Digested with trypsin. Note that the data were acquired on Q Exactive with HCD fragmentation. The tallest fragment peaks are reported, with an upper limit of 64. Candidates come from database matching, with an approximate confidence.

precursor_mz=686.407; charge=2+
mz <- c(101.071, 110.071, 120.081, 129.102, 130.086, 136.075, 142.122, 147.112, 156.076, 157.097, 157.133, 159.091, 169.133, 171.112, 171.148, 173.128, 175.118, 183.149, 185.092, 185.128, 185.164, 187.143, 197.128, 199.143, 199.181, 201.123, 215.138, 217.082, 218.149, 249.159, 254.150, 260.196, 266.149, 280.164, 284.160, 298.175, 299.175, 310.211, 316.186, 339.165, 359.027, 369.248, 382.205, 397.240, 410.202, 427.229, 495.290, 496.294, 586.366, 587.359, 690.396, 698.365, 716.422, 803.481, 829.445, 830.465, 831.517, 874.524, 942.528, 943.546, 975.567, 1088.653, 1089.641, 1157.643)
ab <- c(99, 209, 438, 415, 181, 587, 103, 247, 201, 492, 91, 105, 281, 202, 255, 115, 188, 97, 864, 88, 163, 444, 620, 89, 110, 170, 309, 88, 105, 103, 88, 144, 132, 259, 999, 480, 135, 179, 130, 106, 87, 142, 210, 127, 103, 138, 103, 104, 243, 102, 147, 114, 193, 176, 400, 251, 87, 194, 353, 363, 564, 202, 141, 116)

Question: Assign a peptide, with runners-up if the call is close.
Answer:
* SPVITALTSEILK	99%

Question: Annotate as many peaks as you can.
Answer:
284.160 → b3
185.092 → b2
975.567 → y9
157.097 → a2
129.102 → y1-H2O
147.112 → y1
1088.653 → y10
874.524 → y8
130.086 → y1-NH3
310.211 → PVI internal
803.481 → y7
690.396 → y6
260.196 → y2
369.248 → a4
266.149 → b3-H2O
397.240 → b4

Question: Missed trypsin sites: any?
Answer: None.

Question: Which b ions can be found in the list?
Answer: b2, b3 and b4.